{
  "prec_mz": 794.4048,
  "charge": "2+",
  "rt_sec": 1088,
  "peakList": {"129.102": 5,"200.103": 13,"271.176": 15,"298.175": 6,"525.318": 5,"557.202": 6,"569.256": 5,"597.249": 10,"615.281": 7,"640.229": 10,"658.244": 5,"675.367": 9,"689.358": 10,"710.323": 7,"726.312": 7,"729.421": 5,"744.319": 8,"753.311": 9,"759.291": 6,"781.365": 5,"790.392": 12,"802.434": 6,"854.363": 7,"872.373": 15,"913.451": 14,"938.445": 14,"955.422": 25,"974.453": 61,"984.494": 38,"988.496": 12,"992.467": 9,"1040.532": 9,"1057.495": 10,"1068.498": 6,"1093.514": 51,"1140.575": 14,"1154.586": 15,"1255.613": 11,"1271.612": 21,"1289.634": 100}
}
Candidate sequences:
1. AAGVPVTW(+15.99)DEQTIGK [90%]
Modified residues: oxidation on W8
Calculated mass: 1586.7940 Da
Intensity explained: 46%
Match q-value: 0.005
Source protein: Isopropylmalate dehydrogenase-like domain-containing protein (PPAR00522_LOCUS17778, A0A7S0VFD1)
Position in protein: 53-67
Order not shown by the fragments: A1-G3, P5-V6, E10-K15
Ion assignments: 1289.634 y11; 974.453 y8-H2O; 1093.514 y9; 200.103 b3; 790.392 y7; 992.467 y8; 675.367 y6; 744.319 internal-PVTW(+15.99)DE; 615.281 internal-PVTW(+15.99)D; 298.175 internal-PVT; 129.102 y1-H2O

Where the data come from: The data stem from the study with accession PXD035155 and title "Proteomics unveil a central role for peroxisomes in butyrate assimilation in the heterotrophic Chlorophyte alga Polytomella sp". Sample organism: Polytomella sp. SAG 198.80. Sample details: strain: SAG 198.80; material: cells; medium: HBP medium with butyrate (1 gC/L); time: exponential growth phase. Proteins were subjected to digestion with trypsin. The instrument used was Q Exactive HF.